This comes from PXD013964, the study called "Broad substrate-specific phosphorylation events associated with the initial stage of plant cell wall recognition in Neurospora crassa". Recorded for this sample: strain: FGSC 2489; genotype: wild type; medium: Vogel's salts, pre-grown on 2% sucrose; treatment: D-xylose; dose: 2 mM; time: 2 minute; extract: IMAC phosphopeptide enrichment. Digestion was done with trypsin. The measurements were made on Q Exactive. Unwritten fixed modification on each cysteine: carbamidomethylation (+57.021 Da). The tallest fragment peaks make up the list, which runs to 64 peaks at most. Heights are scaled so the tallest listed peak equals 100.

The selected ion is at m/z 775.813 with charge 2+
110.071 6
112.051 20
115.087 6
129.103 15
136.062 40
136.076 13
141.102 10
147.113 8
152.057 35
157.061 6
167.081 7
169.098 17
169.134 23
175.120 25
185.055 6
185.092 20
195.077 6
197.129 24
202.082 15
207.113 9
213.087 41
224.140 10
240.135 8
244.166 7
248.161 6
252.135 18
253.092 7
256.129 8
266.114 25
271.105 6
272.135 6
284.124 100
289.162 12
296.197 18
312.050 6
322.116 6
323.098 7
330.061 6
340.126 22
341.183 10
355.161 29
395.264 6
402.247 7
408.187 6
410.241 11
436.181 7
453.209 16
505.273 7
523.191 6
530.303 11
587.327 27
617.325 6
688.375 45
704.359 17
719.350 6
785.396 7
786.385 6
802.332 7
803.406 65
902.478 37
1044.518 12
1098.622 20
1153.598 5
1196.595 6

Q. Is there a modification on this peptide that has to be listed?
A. Yes, the peptide is modified: phosphorylation on S3 and phosphorylation on S4.

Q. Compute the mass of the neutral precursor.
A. Subtract 1.00728 from the m/z and multiply the result by 2: 1549.611 Da.

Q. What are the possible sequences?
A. SNS[Phospho]S[Phospho]LVDTGGAINR
Reliability: 0.98

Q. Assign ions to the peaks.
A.
* 175.120 = y1
* 185.055 = b2-NH3
* 202.082 = b2
* 271.105 = b3-H3PO4
* 272.135 = y2-NH3
* 289.162 = y2
* 402.247 = y3
* 530.303 = y5
* 587.327 = y6
* 688.375 = y7
* 785.396 = y8-H2O
* 786.385 = y8-NH3
* 803.406 = y8
* 902.478 = y9

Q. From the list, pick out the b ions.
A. b2.

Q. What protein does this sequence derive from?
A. Chitin synthase activator (NCU09322, V5IRJ9), residues 271 to 284.

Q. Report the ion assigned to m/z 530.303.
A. m/z: 530.303 | Ion: y5 | Description: the last 5 residues (GAINR), charge 1+

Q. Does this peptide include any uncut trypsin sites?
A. No.